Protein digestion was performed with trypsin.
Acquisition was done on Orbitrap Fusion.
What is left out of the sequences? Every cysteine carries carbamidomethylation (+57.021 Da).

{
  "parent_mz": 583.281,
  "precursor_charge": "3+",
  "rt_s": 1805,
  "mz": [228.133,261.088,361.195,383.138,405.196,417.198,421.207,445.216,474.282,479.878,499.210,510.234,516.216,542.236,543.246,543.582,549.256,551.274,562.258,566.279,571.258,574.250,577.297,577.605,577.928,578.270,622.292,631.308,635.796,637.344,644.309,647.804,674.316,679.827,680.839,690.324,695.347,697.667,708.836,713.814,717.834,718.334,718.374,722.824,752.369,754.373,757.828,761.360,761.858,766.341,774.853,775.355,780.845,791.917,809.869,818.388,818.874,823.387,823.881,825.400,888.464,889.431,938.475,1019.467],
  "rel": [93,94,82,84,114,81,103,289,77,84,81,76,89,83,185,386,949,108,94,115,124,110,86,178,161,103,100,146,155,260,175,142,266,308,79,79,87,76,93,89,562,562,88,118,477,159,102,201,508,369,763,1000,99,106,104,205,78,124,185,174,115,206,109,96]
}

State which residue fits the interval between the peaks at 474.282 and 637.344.
The spacing of 163.062 matches tyrosine (Y), whose residue mass is 163.063.

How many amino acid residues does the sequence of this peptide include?
Number of residues: 14.

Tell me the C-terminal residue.
Arginine, R.

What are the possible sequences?
1. TPTSTELEHDYLWR (high)

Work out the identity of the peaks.
361.20 is y2 | 474.28 is y3 | 637.34 is y4 | 752.37 is y5 | 889.43 is y6 | 445.22 is y6^2 | 566.28 is y8^2 | 775.36 is y12^2 | 823.88 is y13^2 | 622.29 is y9-NH3^2 | 577.61 is precursor-NH3^3